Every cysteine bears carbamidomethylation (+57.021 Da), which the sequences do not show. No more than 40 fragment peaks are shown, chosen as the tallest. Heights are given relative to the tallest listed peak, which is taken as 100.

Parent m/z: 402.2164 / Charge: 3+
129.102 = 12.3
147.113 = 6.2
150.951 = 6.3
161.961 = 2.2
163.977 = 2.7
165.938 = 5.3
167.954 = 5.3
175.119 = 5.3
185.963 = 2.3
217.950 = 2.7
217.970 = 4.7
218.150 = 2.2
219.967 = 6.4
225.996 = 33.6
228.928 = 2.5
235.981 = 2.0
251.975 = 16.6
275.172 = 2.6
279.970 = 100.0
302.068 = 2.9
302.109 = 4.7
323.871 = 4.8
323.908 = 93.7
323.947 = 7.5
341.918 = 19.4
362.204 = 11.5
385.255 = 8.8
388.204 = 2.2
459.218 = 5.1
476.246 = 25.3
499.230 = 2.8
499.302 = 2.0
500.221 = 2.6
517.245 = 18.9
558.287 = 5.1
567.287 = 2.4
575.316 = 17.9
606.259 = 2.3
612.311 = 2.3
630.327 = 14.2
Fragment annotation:
147.113,y1 +K
218.150,y2 +A
275.172,y3 +G
362.204,y4 +S
476.246,y5 +N
575.316,y6 +V
388.204,b3 +KMQ
517.245,b4 +E
630.327,b5 +I
129.102,y1-H2O
459.218,y5-NH3
558.287,y6-NH3
499.230,b4-H2O
500.221,b4-NH3
612.311,b5-H2O
Likeliest peptide: KMQEIVNSGAK 0.99
Monoisotopic mass: 1203.6282 Da; Organism: Liquorilactobacillus hordei; Precursor neutral mass: 1203.627 Da; Residues whose order the peaks leave open: K1-Q3

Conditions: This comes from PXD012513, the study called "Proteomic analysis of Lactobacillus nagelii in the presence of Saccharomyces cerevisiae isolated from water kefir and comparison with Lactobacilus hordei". Sample details: organism: Liquorilactobacillus hordei; strain: TMW 1.1822; material: whole culture cells; treatment: none (single culture); time: 10 hour; medium: water kefir medium. Proteolytic enzyme: trypsin. The fragmentation method was HCD, and the measurements were made on Q Exactive HF.